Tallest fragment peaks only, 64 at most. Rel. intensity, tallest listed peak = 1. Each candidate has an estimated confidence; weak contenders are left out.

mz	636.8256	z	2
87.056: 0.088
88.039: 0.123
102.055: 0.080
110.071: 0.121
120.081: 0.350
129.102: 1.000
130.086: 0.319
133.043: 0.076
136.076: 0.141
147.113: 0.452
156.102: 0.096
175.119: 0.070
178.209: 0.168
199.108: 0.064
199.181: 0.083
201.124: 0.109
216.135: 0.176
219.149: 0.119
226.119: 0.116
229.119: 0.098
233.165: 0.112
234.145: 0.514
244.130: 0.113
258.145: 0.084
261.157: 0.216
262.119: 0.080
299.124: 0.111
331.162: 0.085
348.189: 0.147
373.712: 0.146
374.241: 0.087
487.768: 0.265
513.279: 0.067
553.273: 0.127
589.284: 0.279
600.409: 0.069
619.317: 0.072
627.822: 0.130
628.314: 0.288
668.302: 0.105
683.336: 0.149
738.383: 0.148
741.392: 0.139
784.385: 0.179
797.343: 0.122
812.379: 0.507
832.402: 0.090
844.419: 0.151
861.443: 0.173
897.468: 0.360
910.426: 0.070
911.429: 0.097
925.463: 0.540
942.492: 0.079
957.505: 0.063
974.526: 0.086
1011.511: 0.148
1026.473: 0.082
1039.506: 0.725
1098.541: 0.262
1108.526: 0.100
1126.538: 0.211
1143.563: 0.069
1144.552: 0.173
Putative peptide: (ac)-DN(deam)NILAQINSK - 0.35 or (ac)-DNN(deam)ILAQINSK - 0.30 or (ac)-DNNILAQ(deam)INSK - 0.20 or something else - 0.15
The fragments leave the site open.
Precursor neutral mass: 1271.637 Da
Peaks accounted for (top candidate): 87.056: imm N; 88.039: imm D; 129.102: y1-H2O; 130.086: y1-NH3; 147.113: y1; 216.135: y2-H2O; 234.145: y2; 331.162: y3-NH3; 348.189: y3; 627.822: precursor-H2O++; 628.314: precursor-NH3++; 784.385: a7; 812.379: b7; 897.468: a8; 925.463: b8; 1011.511: a9; 1039.506: b9; 1098.541: a10; 1108.526: b10-H2O; 1126.538: b10

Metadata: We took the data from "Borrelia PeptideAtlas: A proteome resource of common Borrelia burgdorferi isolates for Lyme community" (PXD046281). This sample is of Borreliella burgdorferi origin. Conditions of this sample: run type: fraction series; strain: B31-5A4; extract: total proteome, high pH reversed-phase fractionation; fraction: fraction 10.